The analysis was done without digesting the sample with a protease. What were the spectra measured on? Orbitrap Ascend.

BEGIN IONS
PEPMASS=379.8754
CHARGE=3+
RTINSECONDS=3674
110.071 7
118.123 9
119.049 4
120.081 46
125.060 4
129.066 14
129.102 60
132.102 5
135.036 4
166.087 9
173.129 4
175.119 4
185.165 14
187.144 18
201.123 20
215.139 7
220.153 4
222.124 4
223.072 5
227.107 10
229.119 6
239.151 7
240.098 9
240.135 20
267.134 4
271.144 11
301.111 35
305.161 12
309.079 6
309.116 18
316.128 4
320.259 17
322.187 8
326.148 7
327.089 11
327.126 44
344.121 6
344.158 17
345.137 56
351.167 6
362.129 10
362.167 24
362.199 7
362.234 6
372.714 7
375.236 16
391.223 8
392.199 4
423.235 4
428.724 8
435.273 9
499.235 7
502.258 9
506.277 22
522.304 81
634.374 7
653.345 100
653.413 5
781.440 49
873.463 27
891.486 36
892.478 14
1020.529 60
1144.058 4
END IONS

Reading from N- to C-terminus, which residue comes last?
That is phenylalanine (F).

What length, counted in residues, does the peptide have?
It contains 9 residues.

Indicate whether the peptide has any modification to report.
No, none to report.

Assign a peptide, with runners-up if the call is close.
VEQKMSIRF
Confidence in the match: 0.99
Also possible: none

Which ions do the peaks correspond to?
imm(F) = 120.081, y1 = 166.087, a2 = 201.123, b2 = 229.119, y2-NH3 = 305.161, y2 = 322.187, y6²⁺ = 391.223, y3 = 435.273, y4 = 522.304, y5 = 653.345, y6 = 781.440, y7-H2O = 891.486, y7-NH3 = 892.478, y8-H2O = 1020.529

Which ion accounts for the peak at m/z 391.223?
m/z 391.223 is y6²⁺: the last 6 residues (KMSIRF), charge 2+.